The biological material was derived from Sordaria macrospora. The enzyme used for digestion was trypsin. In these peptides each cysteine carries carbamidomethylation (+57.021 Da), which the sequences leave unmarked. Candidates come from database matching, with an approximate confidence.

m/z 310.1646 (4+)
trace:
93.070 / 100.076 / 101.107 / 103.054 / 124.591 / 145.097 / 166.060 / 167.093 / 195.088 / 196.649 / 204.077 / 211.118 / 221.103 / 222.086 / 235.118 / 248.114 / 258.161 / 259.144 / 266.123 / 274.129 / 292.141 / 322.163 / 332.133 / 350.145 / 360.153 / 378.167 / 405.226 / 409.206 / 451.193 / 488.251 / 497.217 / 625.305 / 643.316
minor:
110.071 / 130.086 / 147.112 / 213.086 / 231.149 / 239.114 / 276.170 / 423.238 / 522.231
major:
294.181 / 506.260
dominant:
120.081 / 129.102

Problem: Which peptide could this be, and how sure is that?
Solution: KFFATHPDFK [0.99]

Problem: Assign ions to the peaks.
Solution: a1 (101.107); imm H (110.071); imm F (120.081); y1-H2O (129.102); y1-NH3 (130.086); y1 (147.112); internal TH-CO (211.118); internal PD (213.086); internal TH-H2O (221.103); internal HP (235.118); internal TH (239.114); b2-H2O (258.161); b2-NH3 (259.144); b2 (276.170); y2 (294.181); y5^2+ (322.163); internal HPD (350.145); internal PDF (360.153); b3-H2O (405.226); y3 (409.206); b3 (423.238); internal THPD (451.193); y4-H2O (488.251); internal HPDF (497.217); y4 (506.260); y5-H2O (625.305); y5 (643.316)

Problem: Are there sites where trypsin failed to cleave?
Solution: Cleavage did not occur after K1; the total is 1.